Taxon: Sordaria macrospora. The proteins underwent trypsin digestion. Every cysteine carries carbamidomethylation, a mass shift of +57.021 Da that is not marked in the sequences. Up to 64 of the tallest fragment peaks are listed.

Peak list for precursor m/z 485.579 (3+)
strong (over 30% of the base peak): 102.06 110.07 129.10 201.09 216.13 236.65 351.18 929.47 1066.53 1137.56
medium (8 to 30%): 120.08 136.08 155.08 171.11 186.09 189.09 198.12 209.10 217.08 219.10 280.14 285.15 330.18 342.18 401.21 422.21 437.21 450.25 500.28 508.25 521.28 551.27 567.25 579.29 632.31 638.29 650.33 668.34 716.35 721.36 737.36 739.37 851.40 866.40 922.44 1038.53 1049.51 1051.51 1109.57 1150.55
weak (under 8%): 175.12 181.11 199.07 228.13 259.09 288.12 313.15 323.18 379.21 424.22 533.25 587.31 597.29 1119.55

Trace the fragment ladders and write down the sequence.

For the precursor at m/z 485.579 in charge state 3+, the neutral mass is 1453.715 Da.

Starting from water plus a proton (19.018), the y series reads from the C-terminus:
y2 219.10: +200.08 = a gap that could be A + E
y 597.29: +378.19 = unidentified residues
y 668.34: +71.05 = A
y 739.37: +71.03 = A
The last y ion falls 715.35 short of MH+, which corresponds to unidentified residues

b series | from N-terminus | start H+ (1.007):
b2 216.13: +215.12 = a gap that could be K + S
b3 330.18: +114.05 = N
b4 401.21: +71.03 = A
b5 500.28: +99.07 = V
b6 587.31: +87.03 = S
b7 716.35: +129.04 = E
b 929.47: +213.12 = a gap that could be G + R, or N + V
b 1066.53: +137.06 = H
b 1137.56: +71.03 = A
From the final b ion to the full peptide (MH+, water subtracted): 299.15 = a gap that could be L/I + W

From b 929.47, y 597.29 and the neutral mass: 71.03 = A
From b 1137.56, y 219.10 and the neutral mass: 99.07 = V

That gives [gap 215.12]NAVSEAAAHAV[gap 200.08]; these steps do not settle the rest.

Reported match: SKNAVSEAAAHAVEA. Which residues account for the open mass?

SK accounts for the 215.12 gap (calc. 215.127).
EA accounts for the 200.08 gap (calc. 200.080).
Its calculated mass is 1453.716 Da, and the precursor gives 1453.715.

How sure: 99%
Marked peaks:
| m/z | ion |
|---|---|
| 102.06 | imm. E |
| 110.07 | imm. H |
| 171.11 | internal-AV |
| 181.11 | internal-AH-CO |
| 186.09 | internal-NA |
| 189.09 | internal-SE-CO |
| 198.12 | b2-H2O |
| 199.07 | internal-SE-H2O |
| 201.09 | y2-H2O |
| 209.10 | internal-AH |
| 216.13 | b2 |
| 217.08 | internal-SE |
| 219.10 | y2 |
| 280.14 | internal-AAH |
| 285.15 | b6-H2O^2 |
| 288.12 | internal-SEA |
| 313.15 | b3-NH3 |
| 330.18 | b3 |
| 351.18 | internal-AAAH |
| 379.21 | internal-AHAV |
| 401.21 | b4 |
| 437.21 | internal-HAVE |
| 500.28 | b5 |
| 508.25 | y5-H2O |
| 579.29 | y6-H2O |
| 587.31 | b6 |
| 597.29 | y6 |
| 650.33 | y7-H2O |
| 668.34 | y7 |
| 716.35 | b7 |
| 721.36 | y8-H2O |
| 739.37 | y8 |
| 929.47 | b10 |
| 1038.53 | a11 |
| 1066.53 | b11 |
| 1109.57 | a12 |
| 1119.55 | b12-H2O |
| 1137.56 | b12 |